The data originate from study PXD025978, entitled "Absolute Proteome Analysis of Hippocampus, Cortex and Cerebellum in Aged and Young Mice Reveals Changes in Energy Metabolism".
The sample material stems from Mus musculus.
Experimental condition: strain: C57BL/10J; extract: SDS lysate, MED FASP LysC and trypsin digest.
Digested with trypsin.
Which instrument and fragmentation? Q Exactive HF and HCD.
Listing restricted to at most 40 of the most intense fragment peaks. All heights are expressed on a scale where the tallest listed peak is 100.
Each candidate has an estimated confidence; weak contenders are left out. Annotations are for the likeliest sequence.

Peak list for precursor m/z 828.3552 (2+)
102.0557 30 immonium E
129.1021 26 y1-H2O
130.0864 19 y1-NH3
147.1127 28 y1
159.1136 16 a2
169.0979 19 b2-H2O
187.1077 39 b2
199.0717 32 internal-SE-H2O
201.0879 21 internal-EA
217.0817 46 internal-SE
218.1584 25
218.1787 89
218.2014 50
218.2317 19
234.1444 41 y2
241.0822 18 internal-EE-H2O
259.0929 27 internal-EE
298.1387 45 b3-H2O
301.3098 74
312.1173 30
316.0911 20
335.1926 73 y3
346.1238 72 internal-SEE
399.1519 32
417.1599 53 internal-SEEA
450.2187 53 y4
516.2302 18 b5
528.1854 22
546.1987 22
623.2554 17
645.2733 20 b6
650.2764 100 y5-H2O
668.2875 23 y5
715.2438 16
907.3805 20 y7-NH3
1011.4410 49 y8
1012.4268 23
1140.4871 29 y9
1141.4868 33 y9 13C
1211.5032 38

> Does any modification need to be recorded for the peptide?
Yes, modified as follows: dioxidation on W10.

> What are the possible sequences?
#1 VSEEAESQQW[Dioxidation]DTSK [fairly confident, 90%]

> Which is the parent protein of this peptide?
Spectrin beta chain, non-erythrocytic 1 (Sptbn1, Q62261), residues 2109 to 2122.

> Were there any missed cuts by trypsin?
Zero.

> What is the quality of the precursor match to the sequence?
m/z (calc) = 828.3552; error = 0.0 ppm.

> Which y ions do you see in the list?
y1, y2, y3, y4, y5, y8 and y9.